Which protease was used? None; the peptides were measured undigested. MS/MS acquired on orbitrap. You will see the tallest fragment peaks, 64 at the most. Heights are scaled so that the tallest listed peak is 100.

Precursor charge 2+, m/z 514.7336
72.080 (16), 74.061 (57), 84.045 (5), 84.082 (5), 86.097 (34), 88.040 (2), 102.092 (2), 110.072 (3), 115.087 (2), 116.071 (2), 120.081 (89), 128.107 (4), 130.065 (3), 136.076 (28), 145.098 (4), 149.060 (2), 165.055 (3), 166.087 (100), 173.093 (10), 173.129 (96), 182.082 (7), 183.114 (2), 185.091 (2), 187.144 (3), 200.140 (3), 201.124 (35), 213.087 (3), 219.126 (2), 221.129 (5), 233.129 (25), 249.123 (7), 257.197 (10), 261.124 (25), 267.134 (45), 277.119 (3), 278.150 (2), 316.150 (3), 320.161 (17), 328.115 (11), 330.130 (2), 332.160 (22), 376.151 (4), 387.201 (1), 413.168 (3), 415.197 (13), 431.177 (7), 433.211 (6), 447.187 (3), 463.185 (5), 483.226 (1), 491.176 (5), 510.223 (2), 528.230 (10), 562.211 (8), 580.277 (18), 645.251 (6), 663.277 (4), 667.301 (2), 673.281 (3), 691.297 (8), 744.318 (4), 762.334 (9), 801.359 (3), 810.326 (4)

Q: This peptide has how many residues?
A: It has 9 residues.

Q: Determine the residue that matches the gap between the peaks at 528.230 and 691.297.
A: The gap equals 163.067 and corresponds to tyrosine (Y), which has a residue mass of 163.063.

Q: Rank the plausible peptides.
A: TVDDPYATF (0.99)

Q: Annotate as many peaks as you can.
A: 166.087: y1 | 267.134: y2 | 201.124: b2 | 316.150: b3 | 431.177: b4 | 528.230: b5 | 691.297: b6 | 762.334: b7 | 249.123: y2-H2O | 320.161: y3-H2O | 483.226: y4-H2O | 580.277: y5-H2O | 810.326: y7-H2O | 183.114: b2-H2O | 413.168: b4-H2O | 510.223: b5-H2O | 673.281: b6-H2O | 744.318: b7-H2O | 74.061: a1 | 173.129: a2 | 145.098: internal-AT-CO | 173.093: internal-AT | 185.091: internal-DP-CO | 213.087: internal-DP | 233.129: internal-PY-CO | 261.124: internal-PY | 328.115: internal-DDP | 330.130: internal-VDD | 332.160: internal-PYA | 376.151: internal-DPY | 433.211: internal-PYAT | 447.187: internal-DPYA | 491.176: internal-DDPY | 72.080: immonium V | 88.040: immonium D | 120.081: immonium F | 136.076: immonium Y

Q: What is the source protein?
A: Cofilin-1 (CFL1, P23528), residues 63 to 71.

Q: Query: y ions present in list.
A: y1 and y2.

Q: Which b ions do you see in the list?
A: b2, b3, b4, b5, b6 and b7.